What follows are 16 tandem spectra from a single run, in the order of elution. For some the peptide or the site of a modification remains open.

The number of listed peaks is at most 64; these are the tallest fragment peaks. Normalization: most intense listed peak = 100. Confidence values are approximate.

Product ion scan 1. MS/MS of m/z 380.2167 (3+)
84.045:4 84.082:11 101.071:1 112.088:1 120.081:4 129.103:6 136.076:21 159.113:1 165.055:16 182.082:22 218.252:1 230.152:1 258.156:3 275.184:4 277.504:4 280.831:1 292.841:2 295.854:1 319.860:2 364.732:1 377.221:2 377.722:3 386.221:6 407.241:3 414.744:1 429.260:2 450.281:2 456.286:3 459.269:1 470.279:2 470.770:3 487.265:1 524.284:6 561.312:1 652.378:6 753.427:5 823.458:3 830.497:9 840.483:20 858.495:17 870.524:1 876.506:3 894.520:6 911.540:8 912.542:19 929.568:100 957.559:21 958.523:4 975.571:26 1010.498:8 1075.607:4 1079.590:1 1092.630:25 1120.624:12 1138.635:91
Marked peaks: {"182.08": "y1", "524.28": "y4", "652.38": "y5", "753.43": "y6", "377.22": "y6^2+", "258.16": "b2", "386.22": "b3", "487.27": "b4", "858.50": "b7", "957.56": "b8", "377.72": "b6-NH3^2+", "840.48": "b7-H2O", "470.28": "b8-H2O^2+", "470.77": "b8-NH3^2+", "459.27": "a4", "830.50": "a7", "929.57": "a8", "1138.64": "precursor", "84.05": "Imm-Q-NH3", "84.08": "Imm-K-NH3", "101.07": "Imm-Q", "112.09": "Imm-R-NH3", "136.08": "Imm-Y"}
Top candidate: RTQTKRSVY
Match probability: 0.99
Molecular formula: C48H83N17O15 | Calculated monoisotopic mass: 1137.6255 Da | From protein: Protein AATF (AATF, Q9NY61) | Protein positions: 409-417 | Observed mass: 1137.628 Da

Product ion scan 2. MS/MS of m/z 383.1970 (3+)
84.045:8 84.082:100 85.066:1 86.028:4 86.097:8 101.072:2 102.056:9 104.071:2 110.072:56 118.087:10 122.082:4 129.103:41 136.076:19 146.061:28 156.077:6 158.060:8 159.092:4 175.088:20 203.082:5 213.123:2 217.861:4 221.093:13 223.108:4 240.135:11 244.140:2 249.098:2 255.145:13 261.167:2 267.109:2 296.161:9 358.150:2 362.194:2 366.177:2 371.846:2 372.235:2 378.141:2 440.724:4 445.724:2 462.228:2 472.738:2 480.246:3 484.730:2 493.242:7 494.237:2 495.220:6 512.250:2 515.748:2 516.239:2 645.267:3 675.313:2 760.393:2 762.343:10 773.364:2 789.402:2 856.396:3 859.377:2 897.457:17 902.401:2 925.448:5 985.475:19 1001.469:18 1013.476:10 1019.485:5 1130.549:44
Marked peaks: {"118.09": "y1", "255.15": "y2", "512.25": "y4", "675.31": "y5", "762.34": "y6", "445.72": "y7^2+", "1019.49": "y8", "515.75": "b8^2+", "366.18": "y3-H2O", "494.24": "y4-H2O", "495.22": "y4-NH3", "1001.47": "y8-H2O", "240.14": "b2-H2O", "1013.48": "b8-NH3", "84.05": "Imm-E-H2O", "84.08": "Imm-K-NH3", "101.07": "Imm-Q", "102.06": "Imm-E", "110.07": "Imm-H", "136.08": "Imm-Y"}
Top candidate: KEKSYQEHV
Match probability: 0.99
Molecular formula: C50H78N14O17 | Calculated monoisotopic mass: 1146.5669 Da | Observed mass: 1146.569 Da

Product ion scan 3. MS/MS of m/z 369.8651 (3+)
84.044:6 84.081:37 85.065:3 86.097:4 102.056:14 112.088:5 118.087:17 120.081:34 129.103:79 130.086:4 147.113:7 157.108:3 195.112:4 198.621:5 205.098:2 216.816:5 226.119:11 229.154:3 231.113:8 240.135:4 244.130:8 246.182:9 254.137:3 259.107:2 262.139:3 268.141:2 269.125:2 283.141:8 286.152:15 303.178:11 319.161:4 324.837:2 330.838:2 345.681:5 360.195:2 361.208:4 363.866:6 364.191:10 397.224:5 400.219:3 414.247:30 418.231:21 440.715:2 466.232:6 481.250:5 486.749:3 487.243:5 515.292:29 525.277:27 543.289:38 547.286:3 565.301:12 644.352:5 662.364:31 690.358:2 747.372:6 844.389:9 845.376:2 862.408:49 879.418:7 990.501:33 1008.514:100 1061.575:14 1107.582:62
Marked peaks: {"118.09": "y1", "246.18": "y2", "361.21": "y3", "418.23": "y4", "565.30": "y5", "286.15": "b2", "414.25": "b3", "543.29": "b4", "690.36": "b5", "345.68": "b5^2+", "862.41": "b7", "990.50": "b8", "229.15": "y2-NH3", "400.22": "y4-H2O", "547.29": "y5-H2O", "268.14": "b2-H2O", "269.13": "b2-NH3", "397.22": "b3-NH3", "198.62": "b3-H2O^2+", "525.28": "b4-H2O", "844.39": "b7-H2O", "845.38": "b7-NH3", "486.75": "b8-H2O^2+", "487.24": "b8-NH3^2+", "515.29": "a4", "662.36": "a5", "363.87": "precursor-H2O^3+", "364.19": "precursor-NH3^3+", "1107.58": "precursor", "205.10": "int(FG)", "244.13": "int(DK)", "84.04": "Imm-E-H2O", "84.08": "Imm-K-NH3", "102.06": "Imm-E", "112.09": "Imm-R-NH3", "120.08": "Imm-F"}
Top candidate: REKEFGDKV
Match probability: 0.99
Molecular formula: C48H78N14O16 | Calculated monoisotopic mass: 1106.5720 Da | From protein: Peroxiredoxin-like 2A (PRXL2A, Q9BRX8) | Protein positions: 199-207 | Observed mass: 1106.573 Da

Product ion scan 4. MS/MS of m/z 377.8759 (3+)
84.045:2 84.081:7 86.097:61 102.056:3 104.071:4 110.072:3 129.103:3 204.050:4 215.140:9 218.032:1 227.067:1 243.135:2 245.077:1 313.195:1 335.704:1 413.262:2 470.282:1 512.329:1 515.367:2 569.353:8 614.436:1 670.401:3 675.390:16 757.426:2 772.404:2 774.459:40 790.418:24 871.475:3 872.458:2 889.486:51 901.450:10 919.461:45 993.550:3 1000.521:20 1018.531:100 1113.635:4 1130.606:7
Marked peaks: {"774.46": "y7", "889.49": "y8", "1018.53": "y9", "243.14": "b2", "413.26": "y3-NH3", "512.33": "y4-NH3", "569.35": "y5-NH3", "670.40": "y6-NH3", "335.70": "y6-NH3^2+", "757.43": "y7-NH3", "871.48": "y8-H2O", "872.46": "y8-NH3", "1000.52": "y9-H2O", "215.14": "a2", "227.07": "int(ED-H2O)", "245.08": "int(ED)", "313.20": "int(GVR)", "84.05": "Imm-E-H2O", "86.10": "Imm-L/I", "102.06": "Imm-E"}
Top candidate: IEDSTGVRRV
Match probability: 0.90
Molecular formula: C46H82N16O17 | Calculated monoisotopic mass: 1130.6044 Da | From protein: Fibronectin type III domain-containing protein 3B (FNDC3B, Q53EP0) | Protein positions: 90-99 | Observed mass: 1130.606 Da

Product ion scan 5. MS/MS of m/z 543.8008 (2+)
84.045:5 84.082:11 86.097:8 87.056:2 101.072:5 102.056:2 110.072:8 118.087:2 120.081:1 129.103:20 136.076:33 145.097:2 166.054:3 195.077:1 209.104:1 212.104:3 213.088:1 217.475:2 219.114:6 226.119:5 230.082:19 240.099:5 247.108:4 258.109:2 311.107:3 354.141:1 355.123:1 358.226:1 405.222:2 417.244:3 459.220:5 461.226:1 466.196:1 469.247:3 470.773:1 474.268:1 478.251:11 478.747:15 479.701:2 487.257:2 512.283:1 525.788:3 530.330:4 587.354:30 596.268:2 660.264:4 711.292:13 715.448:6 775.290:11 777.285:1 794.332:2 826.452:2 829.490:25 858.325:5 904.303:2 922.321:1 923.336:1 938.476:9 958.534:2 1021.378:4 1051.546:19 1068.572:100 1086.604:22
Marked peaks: {"417.24": "y3", "530.33": "y4", "587.35": "y5", "715.45": "y6", "358.23": "y6^2+", "829.49": "y7", "958.53": "y8", "258.11": "b2", "826.45": "b7", "478.25": "b8^2+", "240.10": "b2-H2O", "354.14": "b3-H2O", "355.12": "b3-NH3", "405.22": "b7-NH3^2+", "938.48": "b8-NH3", "469.25": "b8-H2O^2+", "101.07": "a1", "84.05": "Imm-E-H2O", "84.08": "Imm-K-NH3", "86.10": "Imm-L/I", "87.06": "Imm-N", "102.06": "Imm-E"}
Top candidate: QENKGLREI
Match probability: 0.99
Molecular formula: C45H79N15O16 | Calculated monoisotopic mass: 1085.5829 Da | From protein: FGFR1 oncogene partner 2 (FGFR1OP2, Q9NVK5) | Protein positions: 209-217 | Observed mass: 1085.587 Da

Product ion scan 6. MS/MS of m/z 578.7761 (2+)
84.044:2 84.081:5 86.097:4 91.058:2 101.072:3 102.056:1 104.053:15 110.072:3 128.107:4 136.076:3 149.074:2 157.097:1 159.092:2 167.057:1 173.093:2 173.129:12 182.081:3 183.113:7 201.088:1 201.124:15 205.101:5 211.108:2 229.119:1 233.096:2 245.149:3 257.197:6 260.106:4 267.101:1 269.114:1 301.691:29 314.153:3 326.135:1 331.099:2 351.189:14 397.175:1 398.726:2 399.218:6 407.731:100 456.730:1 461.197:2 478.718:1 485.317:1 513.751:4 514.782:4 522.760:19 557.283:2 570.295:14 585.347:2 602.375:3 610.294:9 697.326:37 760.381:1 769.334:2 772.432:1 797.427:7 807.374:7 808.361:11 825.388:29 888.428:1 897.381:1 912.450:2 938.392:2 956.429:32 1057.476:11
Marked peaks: {"182.08": "y1", "269.11": "y2", "397.18": "y3", "610.29": "y5", "697.33": "y6", "825.39": "y7", "956.43": "y8", "478.72": "y8^2+", "1057.48": "y9", "201.12": "b2", "760.38": "b7", "888.43": "b8", "807.37": "y7-H2O", "808.36": "y7-NH3", "183.11": "b2-H2O", "314.15": "b3-H2O", "173.13": "a2", "205.10": "int(TM-CO)", "233.10": "int(TM)", "260.11": "int(MQ)", "84.04": "Imm-Q-NH3", "101.07": "Imm-Q", "104.05": "Imm-M", "136.08": "Imm-Y"}
Top candidate: VTMQSGRQSY
Match probability: 0.99
Molecular formula: C47H77N15O17S | Calculated monoisotopic mass: 1155.5343 Da | From protein: Zinc finger protein 410 (ZNF410, Q86VK4) | Protein positions: 445-454 | Observed mass: 1155.538 Da

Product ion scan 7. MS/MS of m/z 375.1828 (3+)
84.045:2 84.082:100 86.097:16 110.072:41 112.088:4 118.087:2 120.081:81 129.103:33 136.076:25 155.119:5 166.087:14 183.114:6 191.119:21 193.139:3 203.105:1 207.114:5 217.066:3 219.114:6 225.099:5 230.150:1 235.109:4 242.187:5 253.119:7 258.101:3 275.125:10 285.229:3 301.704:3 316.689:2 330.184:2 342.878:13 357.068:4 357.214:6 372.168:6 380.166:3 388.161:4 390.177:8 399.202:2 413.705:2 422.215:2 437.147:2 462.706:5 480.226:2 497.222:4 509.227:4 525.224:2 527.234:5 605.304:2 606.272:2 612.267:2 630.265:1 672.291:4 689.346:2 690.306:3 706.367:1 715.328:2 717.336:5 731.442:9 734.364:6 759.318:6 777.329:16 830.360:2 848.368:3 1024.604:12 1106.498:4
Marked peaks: {"166.09": "y1", "253.12": "y2", "390.18": "y3", "527.23": "y4", "690.31": "y5", "777.33": "y6", "462.71": "y7^2+", "734.36": "b6", "235.11": "y2-H2O", "372.17": "y3-H2O", "509.23": "y4-H2O", "672.29": "y5-H2O", "759.32": "y6-H2O", "380.17": "y6-H2O^2+", "183.11": "b2-NH3", "330.18": "b3-NH3", "717.34": "b6-NH3", "706.37": "a6", "191.12": "int(AF-CO)", "219.11": "int(AF)", "225.10": "int(HS)", "275.13": "int(HH)", "388.16": "int(SYH)", "525.22": "int(SYHH)", "84.08": "Imm-K-NH3", "110.07": "Imm-H", "120.08": "Imm-F", "136.08": "Imm-Y"}
Top candidate: KAFSYHHSF
Match probability: 0.99
Molecular formula: C54H70N14O13 | Calculated monoisotopic mass: 1122.5247 Da | From protein: Zinc finger protein 563 (ZNF563, Q8TA94) | Protein positions: 148-156 | Observed mass: 1122.527 Da

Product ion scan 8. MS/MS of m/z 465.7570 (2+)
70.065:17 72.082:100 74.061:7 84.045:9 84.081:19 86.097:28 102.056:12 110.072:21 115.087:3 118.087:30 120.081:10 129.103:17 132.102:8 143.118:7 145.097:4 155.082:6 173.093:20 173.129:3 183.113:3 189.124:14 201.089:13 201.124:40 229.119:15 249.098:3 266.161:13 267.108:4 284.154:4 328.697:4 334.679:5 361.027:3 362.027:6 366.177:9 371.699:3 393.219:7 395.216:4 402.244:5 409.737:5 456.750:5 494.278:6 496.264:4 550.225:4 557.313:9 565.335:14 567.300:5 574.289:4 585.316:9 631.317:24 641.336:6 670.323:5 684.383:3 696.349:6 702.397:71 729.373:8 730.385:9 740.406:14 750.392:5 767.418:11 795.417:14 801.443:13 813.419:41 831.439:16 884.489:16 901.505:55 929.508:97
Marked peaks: {"118.09": "y1", "189.12": "y2", "565.34": "y5", "702.40": "y6", "831.44": "y7", "229.12": "b2", "366.18": "b3", "494.28": "b4", "641.34": "b5", "371.70": "b6^2+", "813.42": "b7", "684.38": "y6-H2O", "795.42": "b7-H2O", "201.12": "a2", "456.75": "precursor-H2O^2+", "145.10": "int(TA-CO)", "155.08": "int(TA-H2O)", "173.09": "int(TA)", "249.10": "int(EH-H2O)", "266.16": "int(HK)", "267.11": "int(EH)", "72.08": "Imm-V", "74.06": "Imm-T", "84.05": "Imm-E-H2O", "84.08": "Imm-K-NH3", "102.06": "Imm-E", "110.07": "Imm-H", "120.08": "Imm-F"}
Top candidate: VEHKFTAV
Match probability: 0.99
Molecular formula: C43H67N11O12 | Calculated monoisotopic mass: 929.4971 Da | From protein: Kelch repeat and BTB domain-containing protein 2 (KBTBD2, Q8IY47) | Protein positions: 156-163 | Observed mass: 929.499 Da

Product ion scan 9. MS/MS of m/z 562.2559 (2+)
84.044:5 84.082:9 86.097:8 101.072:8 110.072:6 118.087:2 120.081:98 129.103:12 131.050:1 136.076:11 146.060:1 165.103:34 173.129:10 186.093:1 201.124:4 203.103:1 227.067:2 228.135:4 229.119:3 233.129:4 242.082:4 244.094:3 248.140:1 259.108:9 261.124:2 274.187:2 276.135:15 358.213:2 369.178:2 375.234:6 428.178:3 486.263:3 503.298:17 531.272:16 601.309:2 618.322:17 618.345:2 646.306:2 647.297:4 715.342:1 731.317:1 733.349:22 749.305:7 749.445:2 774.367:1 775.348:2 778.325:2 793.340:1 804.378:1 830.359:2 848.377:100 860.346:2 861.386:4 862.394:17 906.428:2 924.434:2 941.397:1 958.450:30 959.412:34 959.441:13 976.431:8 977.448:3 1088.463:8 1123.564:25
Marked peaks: {"118.09": "y1", "274.19": "y2", "375.23": "y3", "503.30": "y4", "618.32": "y5", "733.35": "y6", "848.38": "y7", "976.43": "y8", "276.14": "b2", "358.21": "y3-NH3", "486.26": "y4-NH3", "715.34": "y6-H2O", "830.36": "y7-H2O", "959.41": "y8-NH3", "259.11": "b2-NH3", "248.14": "a2", "244.09": "int(QD)", "84.04": "Imm-Q-NH3", "101.07": "Imm-Q", "120.08": "Imm-F"}
Top candidate: FQDDDQTRV
Match probability: 0.99
Molecular formula: C46H70N14O19 | Calculated monoisotopic mass: 1122.4942 Da | From protein: DnaJ homolog subfamily C member 11 (DNAJC11, Q9NVH1) | Protein positions: 314-322 | Observed mass: 1122.497 Da

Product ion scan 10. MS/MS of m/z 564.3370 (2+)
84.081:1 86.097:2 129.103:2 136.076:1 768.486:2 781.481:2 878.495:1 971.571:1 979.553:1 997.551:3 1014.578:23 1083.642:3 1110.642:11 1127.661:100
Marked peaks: no ion series assigned
Top candidate: unknown
Observed mass: 1126.659 Da

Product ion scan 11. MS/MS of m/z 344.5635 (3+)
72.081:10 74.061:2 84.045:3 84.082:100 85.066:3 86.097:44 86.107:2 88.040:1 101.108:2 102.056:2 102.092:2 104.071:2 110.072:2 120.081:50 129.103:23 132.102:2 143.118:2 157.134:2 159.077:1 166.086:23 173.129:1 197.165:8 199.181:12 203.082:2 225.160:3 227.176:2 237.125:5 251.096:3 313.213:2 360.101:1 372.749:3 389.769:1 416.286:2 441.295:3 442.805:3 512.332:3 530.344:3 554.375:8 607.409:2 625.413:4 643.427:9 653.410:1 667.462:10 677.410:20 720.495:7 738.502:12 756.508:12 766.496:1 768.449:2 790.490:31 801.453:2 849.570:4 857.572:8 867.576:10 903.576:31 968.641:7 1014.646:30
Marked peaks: {"166.09": "y1", "237.13": "y2", "677.41": "y6", "790.49": "y7", "903.58": "y8", "667.46": "b6", "225.16": "b2-NH3", "389.77": "b7-NH3^2+", "849.57": "b8-NH3", "101.11": "a1", "199.18": "int(LL-CO)", "227.18": "int(LL)", "441.30": "int(GRVK)", "72.08": "Imm-V", "84.08": "Imm-K-NH3", "86.10": "Imm-L/I", "120.08": "Imm-F"}
Top candidate: KLLGRVKAF
Match probability: 0.99
Molecular formula: C49H86N14O10 | Calculated monoisotopic mass: 1030.6651 Da | From protein: Small nuclear ribonucleoprotein Sm D2 (SNRPD2, P62316) | Protein positions: 51-59 | Observed mass: 1030.669 Da

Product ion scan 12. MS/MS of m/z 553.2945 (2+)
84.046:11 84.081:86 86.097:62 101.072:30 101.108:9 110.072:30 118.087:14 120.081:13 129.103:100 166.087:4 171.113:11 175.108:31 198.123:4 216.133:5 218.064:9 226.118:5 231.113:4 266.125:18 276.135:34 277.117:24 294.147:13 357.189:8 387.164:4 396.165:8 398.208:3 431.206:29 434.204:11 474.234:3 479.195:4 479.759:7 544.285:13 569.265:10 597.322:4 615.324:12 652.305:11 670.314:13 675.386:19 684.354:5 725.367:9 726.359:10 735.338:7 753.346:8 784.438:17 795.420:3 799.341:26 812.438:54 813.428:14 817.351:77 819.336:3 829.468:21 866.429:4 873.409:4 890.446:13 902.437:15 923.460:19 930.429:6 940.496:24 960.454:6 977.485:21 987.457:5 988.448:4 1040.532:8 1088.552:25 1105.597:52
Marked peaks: {"166.09": "y1", "294.15": "y2", "431.21": "y3", "544.29": "y4", "615.32": "y5", "890.45": "y7", "977.49": "y8", "216.13": "b2", "675.39": "b6", "812.44": "b7", "940.50": "b8", "276.14": "y2-H2O", "277.12": "y2-NH3", "726.36": "y6-NH3", "873.41": "y7-NH3", "960.45": "y8-NH3", "198.12": "b2-H2O", "474.23": "b4-NH3", "795.42": "b7-NH3", "398.21": "b7-NH3^2+", "923.46": "b8-NH3", "101.11": "a1", "434.20": "int(SFQA)", "84.05": "Imm-Q-NH3", "84.08": "Imm-K-NH3", "86.10": "Imm-L/I", "101.07": "Imm-Q", "110.07": "Imm-H", "120.08": "Imm-F"}
Top candidate: KSFQAIHQF
Match probability: 0.99
Molecular formula: C52H76N14O13 | Calculated monoisotopic mass: 1104.5716 Da | From protein: Centromere protein P (CENPP, Q6IPU0) | Protein positions: 37-45 | Observed mass: 1104.574 Da

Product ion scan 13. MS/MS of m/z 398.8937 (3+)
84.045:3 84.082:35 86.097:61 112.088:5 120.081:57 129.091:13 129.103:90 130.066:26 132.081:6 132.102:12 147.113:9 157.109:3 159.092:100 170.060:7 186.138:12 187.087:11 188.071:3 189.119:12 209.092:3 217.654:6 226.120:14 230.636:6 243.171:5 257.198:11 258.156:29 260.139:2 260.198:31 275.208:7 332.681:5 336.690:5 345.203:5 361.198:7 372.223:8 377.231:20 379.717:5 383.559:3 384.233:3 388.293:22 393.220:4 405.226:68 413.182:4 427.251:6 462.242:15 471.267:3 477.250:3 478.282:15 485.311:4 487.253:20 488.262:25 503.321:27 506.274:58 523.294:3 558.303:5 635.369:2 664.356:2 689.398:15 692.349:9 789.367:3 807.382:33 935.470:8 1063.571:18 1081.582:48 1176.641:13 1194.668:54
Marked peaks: {"132.10": "y1", "260.20": "y2", "388.29": "y3", "503.32": "y4", "689.40": "y5", "345.20": "y5^2+", "258.16": "b2", "405.23": "b3", "506.27": "b4", "692.35": "b5", "807.38": "b6", "935.47": "b7", "1063.57": "b8", "243.17": "y2-NH3", "186.14": "y3-NH3^2+", "485.31": "y4-H2O", "336.69": "y5-NH3^2+", "488.26": "b4-H2O", "789.37": "b6-H2O", "377.23": "a3", "478.28": "a4", "664.36": "a5", "393.22": "precursor-NH3^3+", "1194.67": "precursor", "257.20": "int(KK)", "372.22": "int(DKK)", "558.30": "int(WDKK)", "84.08": "Imm-K-NH3", "86.10": "Imm-L/I", "112.09": "Imm-R-NH3", "120.08": "Imm-F", "159.09": "Imm-W"}
Top candidate: RTFTWDKKL
Match probability: 0.99
Molecular formula: C56H87N15O14 | Calculated monoisotopic mass: 1193.6557 Da | From protein: 1-phosphatidylinositol 3-phosphate 5-kinase (PIKFYVE, Q9Y2I7) | Protein positions: 2039-2047 | Observed mass: 1193.659 Da

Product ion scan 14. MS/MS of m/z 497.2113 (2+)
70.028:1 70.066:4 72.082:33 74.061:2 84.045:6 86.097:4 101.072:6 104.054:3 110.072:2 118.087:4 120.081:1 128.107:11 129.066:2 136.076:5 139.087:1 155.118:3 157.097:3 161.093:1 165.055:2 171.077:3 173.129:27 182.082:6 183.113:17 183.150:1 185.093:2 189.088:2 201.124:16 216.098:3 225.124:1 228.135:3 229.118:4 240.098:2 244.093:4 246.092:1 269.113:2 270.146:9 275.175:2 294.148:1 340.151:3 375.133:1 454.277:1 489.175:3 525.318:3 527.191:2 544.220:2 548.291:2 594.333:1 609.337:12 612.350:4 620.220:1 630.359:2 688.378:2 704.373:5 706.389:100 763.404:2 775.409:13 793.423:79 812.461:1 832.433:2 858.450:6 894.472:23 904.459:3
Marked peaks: {"118.09": "y1", "244.09": "b2", "375.13": "b3", "489.18": "b5", "620.22": "b6", "228.14": "y2-H2O", "229.12": "y2-NH3", "216.10": "a2", "72.08": "Imm-V", "84.05": "Imm-E-H2O", "101.07": "Imm-Q", "104.05": "Imm-M"}
Top candidate: NEMGGMQQV
Match probability: 0.90
Molecular formula: C38H64N12O15S2 | Calculated monoisotopic mass: 992.4056 Da | From protein: Protein Jumonji (JARID2, Q92833) | Protein positions: 663-671 | Observed mass: 992.408 Da

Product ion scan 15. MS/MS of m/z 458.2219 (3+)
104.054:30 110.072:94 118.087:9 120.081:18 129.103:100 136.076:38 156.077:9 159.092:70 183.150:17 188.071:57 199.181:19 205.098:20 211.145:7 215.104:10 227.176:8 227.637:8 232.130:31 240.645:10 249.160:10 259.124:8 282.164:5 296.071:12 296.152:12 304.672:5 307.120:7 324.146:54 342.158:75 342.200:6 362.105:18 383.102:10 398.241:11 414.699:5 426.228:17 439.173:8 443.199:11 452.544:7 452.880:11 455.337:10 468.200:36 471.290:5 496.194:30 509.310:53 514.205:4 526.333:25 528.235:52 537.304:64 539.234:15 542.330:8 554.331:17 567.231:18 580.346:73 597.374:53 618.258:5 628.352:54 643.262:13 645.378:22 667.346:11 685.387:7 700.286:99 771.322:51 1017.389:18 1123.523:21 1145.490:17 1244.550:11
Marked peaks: {"205.10": "y1", "342.16": "y2", "528.24": "y3", "643.26": "y4", "700.29": "y5", "771.32": "y6", "1017.39": "y8", "1145.49": "y9", "1244.55": "y10", "471.29": "b4", "324.15": "y2-H2O", "211.15": "b2-NH3", "227.64": "b4-NH3^2+", "414.70": "b8-NH3^2+", "452.54": "precursor-NH3^3+", "439.17": "int(DWH)", "496.19": "int(GDWH)", "104.05": "Imm-M", "110.07": "Imm-H", "159.09": "Imm-W", "452.88": "precursor-NH3^3+ isotope"}
Top candidate: KVKDMAGDWHW
Match probability: 0.99
Molecular formula: C63H89N17O16S | Calculated monoisotopic mass: 1371.6394 Da | From protein: Protein spinster homolog 1 (SPNS1, Q9H2V7) | Protein positions: 208-218 | Observed mass: 1371.644 Da

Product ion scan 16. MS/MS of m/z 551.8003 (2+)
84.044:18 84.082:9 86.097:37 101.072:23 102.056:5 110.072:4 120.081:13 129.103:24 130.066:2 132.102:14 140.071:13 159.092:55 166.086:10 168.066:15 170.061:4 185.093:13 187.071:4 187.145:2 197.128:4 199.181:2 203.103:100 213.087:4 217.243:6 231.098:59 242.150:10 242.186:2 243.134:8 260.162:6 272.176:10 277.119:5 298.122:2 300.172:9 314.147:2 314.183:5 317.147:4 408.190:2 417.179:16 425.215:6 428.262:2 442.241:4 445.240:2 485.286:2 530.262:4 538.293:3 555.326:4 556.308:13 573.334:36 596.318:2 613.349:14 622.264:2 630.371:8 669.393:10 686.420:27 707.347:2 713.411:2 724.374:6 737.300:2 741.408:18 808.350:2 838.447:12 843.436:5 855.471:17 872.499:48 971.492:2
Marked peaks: {"132.10": "y1", "260.16": "y2", "445.24": "y4", "573.33": "y5", "686.42": "y6", "872.50": "y7", "231.10": "b2", "417.18": "b3", "530.26": "b4", "843.44": "b7", "971.49": "b8", "242.15": "y2-H2O", "243.13": "y2-NH3", "556.31": "y5-NH3", "669.39": "y6-NH3", "855.47": "y7-NH3", "213.09": "b2-H2O", "203.10": "a2", "242.19": "int(LK)", "272.18": "int(WL-CO)", "300.17": "int(WL)", "314.15": "int(GQQ)", "314.18": "int(KGQ)", "442.24": "int(KGQQ)", "485.29": "int(WLKG)", "84.04": "Imm-E-H2O", "84.08": "Imm-K-NH3", "86.10": "Imm-L/I", "101.07": "Imm-Q", "102.06": "Imm-E", "159.09": "Imm-W"}
Top candidate: TEWLKGQQI
Match probability: 0.99
Molecular formula: C50H79N13O15 | Calculated monoisotopic mass: 1101.5819 Da | From protein: Mitogen-activated protein kinase kinase kinase 1 (MAP3K1, Q13233) | Protein positions: 1241-1249 | Observed mass: 1101.586 Da

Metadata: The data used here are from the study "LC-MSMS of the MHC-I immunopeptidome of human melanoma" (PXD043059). This one is from Homo sapiens. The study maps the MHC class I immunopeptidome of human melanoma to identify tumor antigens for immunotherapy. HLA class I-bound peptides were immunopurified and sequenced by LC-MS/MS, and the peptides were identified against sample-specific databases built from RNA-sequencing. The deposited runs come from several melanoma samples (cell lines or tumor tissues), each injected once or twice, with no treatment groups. Recorded for this sample: extract: MHC class I immunoprecipitated peptides. Undigested sample; no protease applied. Acquisition was done on orbitrap.